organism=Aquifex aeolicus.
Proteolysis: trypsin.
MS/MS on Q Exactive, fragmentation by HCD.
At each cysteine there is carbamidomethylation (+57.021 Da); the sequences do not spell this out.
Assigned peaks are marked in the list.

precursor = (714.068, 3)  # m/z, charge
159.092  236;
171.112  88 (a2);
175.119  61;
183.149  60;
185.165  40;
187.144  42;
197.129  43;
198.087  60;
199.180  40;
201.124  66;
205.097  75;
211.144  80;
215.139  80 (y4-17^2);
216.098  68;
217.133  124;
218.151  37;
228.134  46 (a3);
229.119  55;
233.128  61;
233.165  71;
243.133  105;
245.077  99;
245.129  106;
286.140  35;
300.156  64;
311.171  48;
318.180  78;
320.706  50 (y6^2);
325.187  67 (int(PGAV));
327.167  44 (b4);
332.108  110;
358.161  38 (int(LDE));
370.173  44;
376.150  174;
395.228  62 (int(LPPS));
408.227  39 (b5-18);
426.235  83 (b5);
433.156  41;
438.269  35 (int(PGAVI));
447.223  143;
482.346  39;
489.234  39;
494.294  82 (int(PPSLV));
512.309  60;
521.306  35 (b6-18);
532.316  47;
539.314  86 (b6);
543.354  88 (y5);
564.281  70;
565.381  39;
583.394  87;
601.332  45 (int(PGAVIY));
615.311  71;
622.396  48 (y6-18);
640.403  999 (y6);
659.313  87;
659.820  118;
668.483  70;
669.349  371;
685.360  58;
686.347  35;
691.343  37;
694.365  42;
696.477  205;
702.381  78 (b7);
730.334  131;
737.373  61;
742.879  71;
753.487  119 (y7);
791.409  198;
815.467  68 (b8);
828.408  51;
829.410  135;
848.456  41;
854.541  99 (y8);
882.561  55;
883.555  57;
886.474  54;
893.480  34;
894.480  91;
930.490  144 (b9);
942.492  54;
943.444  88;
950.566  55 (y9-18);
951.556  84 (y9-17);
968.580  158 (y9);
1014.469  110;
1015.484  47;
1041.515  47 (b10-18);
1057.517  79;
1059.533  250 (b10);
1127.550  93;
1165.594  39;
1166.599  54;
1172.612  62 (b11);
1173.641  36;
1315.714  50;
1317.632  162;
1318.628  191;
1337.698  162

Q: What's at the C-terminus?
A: K = lysine.

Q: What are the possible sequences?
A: TPGAVIYLDEINTLPPSLVK [99%]
Probable co-eluting peptide: FGIEIPFPIIADHNMEVAK/3 at m/z 714.37, with b2 205.097, y2 218.151, b3 318.180, b4 447.223, y6 691.343, y7 828.408, y9 1014.469, y10 1127.550